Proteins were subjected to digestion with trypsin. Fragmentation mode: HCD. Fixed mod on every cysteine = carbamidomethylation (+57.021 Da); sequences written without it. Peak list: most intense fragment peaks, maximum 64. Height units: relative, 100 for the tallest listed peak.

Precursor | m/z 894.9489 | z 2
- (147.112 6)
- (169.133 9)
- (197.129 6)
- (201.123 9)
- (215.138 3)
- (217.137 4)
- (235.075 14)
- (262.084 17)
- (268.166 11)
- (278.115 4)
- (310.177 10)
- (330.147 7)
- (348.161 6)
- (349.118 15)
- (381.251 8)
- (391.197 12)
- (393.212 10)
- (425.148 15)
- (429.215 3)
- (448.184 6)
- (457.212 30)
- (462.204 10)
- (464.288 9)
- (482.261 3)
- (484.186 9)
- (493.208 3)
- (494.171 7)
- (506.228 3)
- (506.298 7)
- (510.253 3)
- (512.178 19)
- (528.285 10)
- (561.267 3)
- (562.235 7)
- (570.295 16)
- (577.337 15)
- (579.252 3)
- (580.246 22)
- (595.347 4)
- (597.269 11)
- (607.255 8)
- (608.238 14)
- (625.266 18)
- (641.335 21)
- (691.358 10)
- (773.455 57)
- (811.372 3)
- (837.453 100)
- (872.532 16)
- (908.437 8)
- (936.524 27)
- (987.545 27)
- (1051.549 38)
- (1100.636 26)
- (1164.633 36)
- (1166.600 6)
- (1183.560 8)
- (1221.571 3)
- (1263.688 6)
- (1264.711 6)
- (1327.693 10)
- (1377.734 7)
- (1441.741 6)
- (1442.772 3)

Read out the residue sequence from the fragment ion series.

The precursor m/z of 894.9489 at charge 2+ translates to a neutral mass of 1787.883 Da.

Start at 19.018 (water plus a proton) and follow the y series from the C-terminus:
y1 147.112: +128.094 = K
y2 310.177: +163.065 = Y
y3 457.212: +147.035 = M(+15.99)
y4 570.295: +113.083 = L/I
y5 641.335: +71.040 = A
y7 837.453: +196.118 = a gap that may be P + V (this step gives no order)
y8 936.524: +99.071 = V
y9 1051.549: +115.025 = D
y10 1164.633: +113.084 = L/I
y11 1327.693: +163.060 = Y
y12 1441.741: +114.048 = N
From the final y ion to the full peptide (MH+): 347.15 = a gap, left open

The b ions, taken from the N-terminus, build up from a proton (1.007):
b2 201.123: +200.116 = a gap that may be L/I + S, or T + V (this step gives no order)
b3 348.161: +147.038 = M(+15.99)
b4 462.204: +114.043 = N
b5 625.266: +163.062 = Y

Partial sequence: <gap 200.116>M(ox)NYLDV<gap 196.118>ALM(ox)YK. I and L are not distinguished.

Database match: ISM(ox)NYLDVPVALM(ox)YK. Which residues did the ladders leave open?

IS weighs 200.116, for the gap of 200.116.
PV weighs 196.121, for the gap of 196.118.
Total: 1787.884 Da calculated, 1787.883 Da from the precursor.

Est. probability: 99%
Peaks accounted for:
mz,ion
147.112,y1+
310.177,y2+
457.212,y3+
570.295,y4+
641.335,y5+
837.453,y7+
936.524,y8+
1051.549,y9+
1164.633,y10+
1327.693,y11+
1441.741,y12+
201.123,b2+
348.161,b3+
462.204,b4+
625.266,b5+
393.212,y3-CH4SO+
506.298,y4-CH4SO+
577.337,y5-CH4SO+
773.455,y7-CH4SO+
1100.636,y10-CH4SO+
1377.734,y12-CH4SO+
330.147,b3-H2O+
561.267,b5-CH4SO+
607.255,b5-H2O+
608.238,b5-NH3+
597.269,a5+
169.133,int VP-CO
197.129,int VP
235.075,int SM(ox)
262.084,int M(ox)N
268.166,int PVA
278.115,int NY
349.118,int SM(ox)N
381.251,int PVAL
391.197,int NYL
425.148,int M(ox)NY
506.228,int NYLD
512.178,int SM(ox)NY
528.285,int PVALM(ox)